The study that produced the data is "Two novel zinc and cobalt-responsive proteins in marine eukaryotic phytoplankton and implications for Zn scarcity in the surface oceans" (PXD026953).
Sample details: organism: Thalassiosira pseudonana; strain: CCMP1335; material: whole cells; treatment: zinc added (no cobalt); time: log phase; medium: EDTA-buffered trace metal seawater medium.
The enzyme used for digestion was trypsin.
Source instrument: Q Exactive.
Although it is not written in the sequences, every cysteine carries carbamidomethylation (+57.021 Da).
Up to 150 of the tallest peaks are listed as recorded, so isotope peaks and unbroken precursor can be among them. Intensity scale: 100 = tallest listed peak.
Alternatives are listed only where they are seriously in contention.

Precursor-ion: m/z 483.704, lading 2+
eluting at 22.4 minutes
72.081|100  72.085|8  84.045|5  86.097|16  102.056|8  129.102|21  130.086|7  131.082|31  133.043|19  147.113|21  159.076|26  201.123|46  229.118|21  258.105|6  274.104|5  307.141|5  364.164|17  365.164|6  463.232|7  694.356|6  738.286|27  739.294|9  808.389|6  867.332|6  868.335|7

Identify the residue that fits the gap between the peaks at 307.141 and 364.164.
The gap is 57.023, which matches glycine (G), residue mass 57.021.

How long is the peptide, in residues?
8 residues.

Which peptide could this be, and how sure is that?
{"VEDCVGCK": 0.99}

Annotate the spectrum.
72.081	V immonium
201.123	a2
738.286	y6
129.102	y1-H2O
147.113	y1
229.118	b2
133.043	C(cam) immonium
364.164	y3
739.294	y6 isotope
102.056	E immonium
130.086	y1-NH3
868.335	y7 isotope
463.232	y4
867.332	y7
307.141	y2
84.045	E-H2O immonium

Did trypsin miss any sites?
No.